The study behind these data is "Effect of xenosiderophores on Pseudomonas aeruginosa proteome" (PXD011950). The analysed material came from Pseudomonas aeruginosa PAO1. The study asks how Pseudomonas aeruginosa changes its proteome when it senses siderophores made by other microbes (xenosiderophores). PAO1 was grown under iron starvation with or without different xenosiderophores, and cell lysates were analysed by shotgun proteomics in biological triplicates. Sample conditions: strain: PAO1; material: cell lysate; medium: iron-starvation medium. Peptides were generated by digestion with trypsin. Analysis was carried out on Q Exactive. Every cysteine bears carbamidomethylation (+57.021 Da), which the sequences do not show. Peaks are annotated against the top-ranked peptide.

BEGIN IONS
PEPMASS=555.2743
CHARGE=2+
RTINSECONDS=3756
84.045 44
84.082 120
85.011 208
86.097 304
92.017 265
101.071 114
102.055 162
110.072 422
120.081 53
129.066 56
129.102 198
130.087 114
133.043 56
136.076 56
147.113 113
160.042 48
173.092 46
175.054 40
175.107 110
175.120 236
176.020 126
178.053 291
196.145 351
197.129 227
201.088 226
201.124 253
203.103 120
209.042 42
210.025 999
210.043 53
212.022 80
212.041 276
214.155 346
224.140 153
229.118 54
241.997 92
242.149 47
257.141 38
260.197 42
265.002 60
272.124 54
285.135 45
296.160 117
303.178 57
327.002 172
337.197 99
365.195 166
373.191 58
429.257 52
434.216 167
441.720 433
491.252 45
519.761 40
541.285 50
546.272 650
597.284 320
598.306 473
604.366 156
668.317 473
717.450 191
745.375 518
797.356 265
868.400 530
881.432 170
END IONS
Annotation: 175.12: y1 +R; 303.18: y2 +Q; 434.22: y3 +M; 597.28: y4 +Y; 668.32: y5 +A; 797.36: y6 +E; 868.40: y7 +A; 491.25: y8^2+ +L; 242.15: b2 +QL; 224.14: b2-H2O; 296.16: b3-NH3; 101.07: a1; 214.16: a2; 546.27: parent-H2O^2+; 272.12: int. AEA; 84.05: Imm-E-H2O; 86.10: Imm-L/I; 102.06: Imm-E; 136.08: Imm-Y
Possible peptides:
#1 QLAEAYMQR (99%)
Modified residues: none
Chemical formula: C47H76N14O15S
Monoisotopic mass: 1108.5335 Da
Matched intensity: 35%
Bond coverage: 8 of 8